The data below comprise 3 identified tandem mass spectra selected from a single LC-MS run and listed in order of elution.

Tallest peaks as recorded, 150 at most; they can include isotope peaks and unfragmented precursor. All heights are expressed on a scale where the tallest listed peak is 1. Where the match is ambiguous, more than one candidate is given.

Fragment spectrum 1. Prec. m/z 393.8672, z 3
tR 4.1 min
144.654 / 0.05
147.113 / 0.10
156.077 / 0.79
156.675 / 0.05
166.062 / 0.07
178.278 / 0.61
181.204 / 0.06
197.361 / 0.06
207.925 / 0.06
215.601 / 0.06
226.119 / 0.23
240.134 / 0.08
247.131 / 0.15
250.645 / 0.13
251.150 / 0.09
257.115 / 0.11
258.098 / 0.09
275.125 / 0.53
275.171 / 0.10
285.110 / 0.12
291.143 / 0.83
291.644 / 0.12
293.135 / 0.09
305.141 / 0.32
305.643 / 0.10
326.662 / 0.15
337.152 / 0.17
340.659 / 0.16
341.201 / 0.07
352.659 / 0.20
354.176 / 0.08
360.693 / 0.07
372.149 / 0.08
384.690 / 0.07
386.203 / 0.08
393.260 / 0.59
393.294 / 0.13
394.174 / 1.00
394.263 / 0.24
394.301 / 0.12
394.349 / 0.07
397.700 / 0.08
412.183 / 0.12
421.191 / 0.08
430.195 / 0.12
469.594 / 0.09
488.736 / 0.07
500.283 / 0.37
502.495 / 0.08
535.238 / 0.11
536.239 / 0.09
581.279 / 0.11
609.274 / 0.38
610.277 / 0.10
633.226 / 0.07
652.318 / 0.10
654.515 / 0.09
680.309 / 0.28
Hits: {"ADREHAPQQK": "90%"}
Formula: C48H78N18O17
Calculated monoisotopic mass: 1178.5792 Da
What each peak is: 147.113 -> y1; 250.645 -> y4^2; 275.171 -> y2; 305.141 -> b5^2; 305.643 -> b5^2 isotope; 340.659 -> b6^2; 354.176 -> internal PQQ; 386.203 -> y3-NH3; 500.283 -> y4; 581.279 -> a5; 609.274 -> b5; 610.277 -> b5 isotope; 652.318 -> a6; 680.309 -> b6

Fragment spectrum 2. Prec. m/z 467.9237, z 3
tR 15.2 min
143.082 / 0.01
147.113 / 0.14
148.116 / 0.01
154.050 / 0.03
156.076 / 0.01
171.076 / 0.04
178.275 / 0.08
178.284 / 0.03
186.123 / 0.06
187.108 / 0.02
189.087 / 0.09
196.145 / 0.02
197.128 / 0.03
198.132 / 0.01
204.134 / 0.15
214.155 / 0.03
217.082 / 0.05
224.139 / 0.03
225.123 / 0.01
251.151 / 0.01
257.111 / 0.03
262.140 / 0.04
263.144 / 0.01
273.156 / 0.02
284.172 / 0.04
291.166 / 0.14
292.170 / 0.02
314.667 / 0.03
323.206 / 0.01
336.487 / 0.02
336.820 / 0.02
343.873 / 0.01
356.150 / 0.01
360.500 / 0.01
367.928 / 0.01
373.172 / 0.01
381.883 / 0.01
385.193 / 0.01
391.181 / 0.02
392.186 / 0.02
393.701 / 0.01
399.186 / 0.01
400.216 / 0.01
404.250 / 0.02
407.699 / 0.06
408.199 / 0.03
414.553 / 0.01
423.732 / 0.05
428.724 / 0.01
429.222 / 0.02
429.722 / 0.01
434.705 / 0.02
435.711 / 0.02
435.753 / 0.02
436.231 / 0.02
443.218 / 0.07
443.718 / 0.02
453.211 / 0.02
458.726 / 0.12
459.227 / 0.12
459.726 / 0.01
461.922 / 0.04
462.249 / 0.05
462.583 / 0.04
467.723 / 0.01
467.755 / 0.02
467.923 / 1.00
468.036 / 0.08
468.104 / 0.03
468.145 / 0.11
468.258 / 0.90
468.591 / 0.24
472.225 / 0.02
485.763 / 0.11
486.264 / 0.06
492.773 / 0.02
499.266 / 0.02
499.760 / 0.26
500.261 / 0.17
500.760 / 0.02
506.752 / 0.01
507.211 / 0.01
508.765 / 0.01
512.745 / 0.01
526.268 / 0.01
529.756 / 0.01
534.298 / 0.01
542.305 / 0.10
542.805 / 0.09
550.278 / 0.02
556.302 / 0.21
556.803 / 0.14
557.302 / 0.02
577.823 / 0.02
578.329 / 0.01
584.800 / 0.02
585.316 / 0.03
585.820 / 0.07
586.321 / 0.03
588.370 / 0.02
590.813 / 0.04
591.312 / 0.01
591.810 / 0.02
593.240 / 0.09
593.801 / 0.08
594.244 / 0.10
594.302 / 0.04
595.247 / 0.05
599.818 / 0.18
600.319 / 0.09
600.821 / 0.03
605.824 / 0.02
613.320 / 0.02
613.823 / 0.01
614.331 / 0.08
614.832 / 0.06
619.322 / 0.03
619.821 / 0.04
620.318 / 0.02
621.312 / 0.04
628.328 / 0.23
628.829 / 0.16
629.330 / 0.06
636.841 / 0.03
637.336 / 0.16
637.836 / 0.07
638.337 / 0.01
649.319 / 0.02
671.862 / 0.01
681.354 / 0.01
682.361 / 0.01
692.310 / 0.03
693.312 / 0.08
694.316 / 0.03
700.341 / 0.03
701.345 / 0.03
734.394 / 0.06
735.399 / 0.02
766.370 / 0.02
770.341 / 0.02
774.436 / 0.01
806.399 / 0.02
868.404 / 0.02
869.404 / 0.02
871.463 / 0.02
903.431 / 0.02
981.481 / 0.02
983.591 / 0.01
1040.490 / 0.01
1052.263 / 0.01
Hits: {"RNNSRGEAIISGK": "99%"}
Formula: C56H100N22O20
Calculated monoisotopic mass: 1400.7484 Da
What each peak is: 147.113 -> y1; 148.116 -> y1 isotope; 186.123 -> y2-H2O; 187.108 -> y2-NH3; 204.134 -> y2; 273.156 -> y3-H2O; 291.166 -> y3; 292.170 -> y3 isotope; 314.667 -> b5^2; 385.193 -> b3; 399.186 -> b7-NH3^2; 404.250 -> y4; 407.699 -> b7^2; 408.199 -> b7^2 isotope; 434.705 -> b8-NH3^2; 443.218 -> b8^2; 443.718 -> b8^2 isotope; 461.922 -> prec-H2O^3; 462.249 -> prec-NH3^3; 462.583 -> prec-NH3^3 isotope; 467.923 -> prec^3; 472.225 -> b4; 499.760 -> b9^2; 500.261 -> b9^2 isotope; 500.760 -> b9^2 2nd isotope; 556.302 -> b10^2; 556.803 -> b10^2 isotope; 557.302 -> b10^2 2nd isotope; 588.370 -> y6; 590.813 -> b11-H2O^2; 591.312 -> b11-H2O^2 isotope; 599.818 -> b11^2; 600.319 -> b11^2 isotope; 600.821 -> b11^2 2nd isotope; 614.331 -> y12-H2O^2; 614.832 -> y12-H2O^2 isotope; 619.322 -> b12-H2O^2; 619.821 -> b12-NH3^2; 620.318 -> b12-NH3^2 isotope; 628.328 -> b5; 629.330 -> b5 isotope; 774.436 -> y8; 868.404 -> b8-NH3; 869.404 -> b8-NH3 isotope; 981.481 -> b9-NH3

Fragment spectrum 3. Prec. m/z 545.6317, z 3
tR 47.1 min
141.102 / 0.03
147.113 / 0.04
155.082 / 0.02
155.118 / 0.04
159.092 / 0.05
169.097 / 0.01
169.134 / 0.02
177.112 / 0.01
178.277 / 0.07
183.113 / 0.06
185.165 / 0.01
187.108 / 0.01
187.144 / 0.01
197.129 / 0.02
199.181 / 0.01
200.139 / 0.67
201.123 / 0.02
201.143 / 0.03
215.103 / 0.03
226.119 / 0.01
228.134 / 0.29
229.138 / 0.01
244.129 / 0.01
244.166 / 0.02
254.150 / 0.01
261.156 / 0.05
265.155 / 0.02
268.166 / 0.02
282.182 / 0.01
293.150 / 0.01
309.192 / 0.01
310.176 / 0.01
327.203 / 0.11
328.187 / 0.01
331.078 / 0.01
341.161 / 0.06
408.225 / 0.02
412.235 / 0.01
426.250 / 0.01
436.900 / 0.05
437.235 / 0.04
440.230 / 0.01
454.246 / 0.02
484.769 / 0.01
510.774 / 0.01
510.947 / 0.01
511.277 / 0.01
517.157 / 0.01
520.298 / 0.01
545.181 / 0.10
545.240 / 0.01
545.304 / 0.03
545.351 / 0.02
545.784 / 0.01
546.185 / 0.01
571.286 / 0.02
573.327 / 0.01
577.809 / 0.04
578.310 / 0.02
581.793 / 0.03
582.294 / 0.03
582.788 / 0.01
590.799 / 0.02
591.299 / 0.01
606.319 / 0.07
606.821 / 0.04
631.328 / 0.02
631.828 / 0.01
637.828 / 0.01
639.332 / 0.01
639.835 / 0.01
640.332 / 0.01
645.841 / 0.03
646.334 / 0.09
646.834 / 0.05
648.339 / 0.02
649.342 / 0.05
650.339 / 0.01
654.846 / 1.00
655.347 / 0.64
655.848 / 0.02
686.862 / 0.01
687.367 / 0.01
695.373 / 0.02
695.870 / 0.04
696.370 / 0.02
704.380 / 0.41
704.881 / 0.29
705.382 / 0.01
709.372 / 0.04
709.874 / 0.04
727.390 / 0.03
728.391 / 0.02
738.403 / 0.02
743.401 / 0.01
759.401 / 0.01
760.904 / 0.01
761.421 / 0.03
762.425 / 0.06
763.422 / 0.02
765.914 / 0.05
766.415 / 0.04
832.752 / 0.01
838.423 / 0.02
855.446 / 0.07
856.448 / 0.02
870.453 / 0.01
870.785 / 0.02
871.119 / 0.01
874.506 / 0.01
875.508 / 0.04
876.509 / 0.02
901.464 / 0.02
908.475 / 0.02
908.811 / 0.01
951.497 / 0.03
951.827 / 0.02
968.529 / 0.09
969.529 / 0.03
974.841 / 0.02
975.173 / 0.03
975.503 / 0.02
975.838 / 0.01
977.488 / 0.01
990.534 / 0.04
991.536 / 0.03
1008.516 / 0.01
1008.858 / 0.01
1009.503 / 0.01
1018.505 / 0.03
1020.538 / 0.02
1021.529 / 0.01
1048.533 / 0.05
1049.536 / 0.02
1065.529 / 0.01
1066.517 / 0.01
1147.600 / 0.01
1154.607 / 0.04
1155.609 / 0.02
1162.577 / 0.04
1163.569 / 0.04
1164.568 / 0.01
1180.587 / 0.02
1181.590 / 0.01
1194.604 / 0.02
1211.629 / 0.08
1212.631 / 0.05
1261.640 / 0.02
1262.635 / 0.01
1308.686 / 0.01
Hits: {"NIVPGWLQRYFNK": "99%"}
Formula: C78H115N21O18
Calculated monoisotopic mass: 1633.8729 Da
What each peak is: 147.113 -> y1; 155.082 -> internal PG; 159.092 -> imm. W; 169.134 -> internal VP-CO; 197.129 -> internal VP; 200.139 -> a2; 201.143 -> a2 isotope; 228.134 -> b2; 229.138 -> b2 isotope; 244.129 -> y2-NH3; 254.150 -> internal VPG; 261.156 -> y2; 309.192 -> b3-H2O; 310.176 -> b3-NH3; 327.203 -> b3; 341.161 -> internal PGW; 408.225 -> y3; 436.900 -> y10^3; 437.235 -> y10^3 isotope; 440.230 -> internal VPGW; 454.246 -> internal PGWL; 484.769 -> y7^2; 571.286 -> y4; 577.809 -> y8^2; 578.310 -> y8^2 isotope; 606.319 -> y9^2; 606.821 -> y9^2 isotope; 646.334 -> y10-NH3^2; 646.834 -> y10-NH3^2 isotope; 649.342 -> b6-H2O; 650.339 -> b6-H2O isotope; 654.846 -> y10^2; 655.347 -> y10^2 isotope; 655.848 -> y10^2 2nd isotope; 695.870 -> y11-NH3^2; 696.370 -> y11-NH3^2 isotope; 704.380 -> y11^2; 704.881 -> y11^2 isotope; 705.382 -> y11^2 2nd isotope; 727.390 -> y5; 728.391 -> y5 isotope; 738.403 -> internal PGWLQR; 762.425 -> b7-H2O; 763.422 -> b7-H2O isotope; 838.423 -> y6-NH3; 855.446 -> y6; 856.448 -> y6 isotope; 951.497 -> y7-NH3; 968.529 -> y7; 969.529 -> y7 isotope; 1154.607 -> y8; 1155.609 -> y8 isotope; 1194.604 -> y9-NH3; 1211.629 -> y9; 1212.631 -> y9 isotope; 1308.686 -> y10
Another precursor seems to contribute: VDILEMLQK, charge 2, m/z 544.80; its peaks: 215.103 -> b2; 328.187 -> b3; 648.339 -> y5; 761.421 -> y6; 874.506 -> y7

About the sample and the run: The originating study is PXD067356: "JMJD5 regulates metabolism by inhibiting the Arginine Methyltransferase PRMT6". The study's record names Homo sapiens and Mus musculus. The study asks how the dioxygenase JMJD5 acts on its targets and identifies arginine hydroxylation of ISY1, which then inhibits PRMT6. These runs analyse ISY1 in the presence of wild-type or catalytically dead JMJD5, in triplicate, presumably to detect the JMJD5-dependent hydroxylation. Recorded for this sample: genotype: JMJD5 catalytically dead mutant. The protease here was trypsin. Acquisition details: instrument Orbitrap Fusion Lumos, fragmentation HCD.